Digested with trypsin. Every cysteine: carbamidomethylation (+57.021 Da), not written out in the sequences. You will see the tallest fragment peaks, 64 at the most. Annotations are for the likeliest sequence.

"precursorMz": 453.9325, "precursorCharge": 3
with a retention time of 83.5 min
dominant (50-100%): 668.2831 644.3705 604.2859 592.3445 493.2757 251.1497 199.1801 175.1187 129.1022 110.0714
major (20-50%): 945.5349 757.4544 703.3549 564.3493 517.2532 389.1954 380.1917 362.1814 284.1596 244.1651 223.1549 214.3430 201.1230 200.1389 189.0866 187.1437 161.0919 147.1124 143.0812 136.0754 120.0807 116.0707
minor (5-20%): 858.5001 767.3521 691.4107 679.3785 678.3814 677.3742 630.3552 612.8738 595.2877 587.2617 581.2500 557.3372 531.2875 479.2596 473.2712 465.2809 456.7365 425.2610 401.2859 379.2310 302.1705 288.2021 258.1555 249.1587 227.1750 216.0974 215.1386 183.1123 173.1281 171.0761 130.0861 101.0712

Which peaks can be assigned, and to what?
y1-H2O 129.10; y1-NH3 130.09; y1 147.11; a2 161.09; b2-H2O 171.08; b2 189.09; y2 244.17; b3-H2O 284.16; b3 302.17; y7 2+ 379.23; y9 2+ 473.27; y5 557.34; y6 644.37; y7 757.45; y8 858.50; y9 945.53

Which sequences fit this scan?
STLISTISNAKPK (very strong)

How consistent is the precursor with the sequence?
Against the calculated m/z of 453.9329, the error is -0.9 ppm.

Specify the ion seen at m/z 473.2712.
m/z 473.2712: y9 2+, the last 9 residues (STISNAKPK), charge 2+.

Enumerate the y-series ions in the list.
y1, y2, y5, y6, y7, y8 and y9.